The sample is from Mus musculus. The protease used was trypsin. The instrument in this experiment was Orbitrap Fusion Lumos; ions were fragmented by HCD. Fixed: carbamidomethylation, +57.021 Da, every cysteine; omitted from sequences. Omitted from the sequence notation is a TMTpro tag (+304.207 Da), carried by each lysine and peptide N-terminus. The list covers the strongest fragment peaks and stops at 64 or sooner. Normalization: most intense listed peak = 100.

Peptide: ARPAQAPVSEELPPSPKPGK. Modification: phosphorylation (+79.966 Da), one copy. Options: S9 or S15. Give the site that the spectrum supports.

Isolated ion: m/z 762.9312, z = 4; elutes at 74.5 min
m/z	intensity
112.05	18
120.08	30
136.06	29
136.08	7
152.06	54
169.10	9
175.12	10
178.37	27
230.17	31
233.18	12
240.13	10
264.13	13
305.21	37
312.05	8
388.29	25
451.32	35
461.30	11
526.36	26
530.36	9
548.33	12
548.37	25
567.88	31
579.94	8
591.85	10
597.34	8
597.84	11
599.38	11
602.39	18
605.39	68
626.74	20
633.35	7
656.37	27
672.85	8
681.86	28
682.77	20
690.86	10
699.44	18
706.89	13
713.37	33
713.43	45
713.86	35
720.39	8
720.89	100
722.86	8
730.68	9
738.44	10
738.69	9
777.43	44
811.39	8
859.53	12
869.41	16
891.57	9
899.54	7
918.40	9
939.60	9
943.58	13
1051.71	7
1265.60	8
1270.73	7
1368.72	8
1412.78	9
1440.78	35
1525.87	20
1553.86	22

The location is S15: ARPAQAPVSEELPPS[Phospho]PKPGK. Checked against b11++ at 720.89, b12++ at 777.43 and b11 at 1440.78: S15 fits, no fit for S9.

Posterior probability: 0.95
Identified fragments: 451.32: y1, 605.39: y3, 567.88: y5++, 899.54: b6, 548.33: b8++, 591.85: b9++, 656.37: b10++, 1440.78: b11, 720.89: b11++, 1553.86: b12, 777.43: b12++, 602.39: y6-H3PO4++, 699.44: y8-H3PO4++, 1412.78: a11, 1525.87: a12, 738.44: parent-H3PO4++++, 305.21: whole tag, 738.69: parent-H3PO4++++ M+1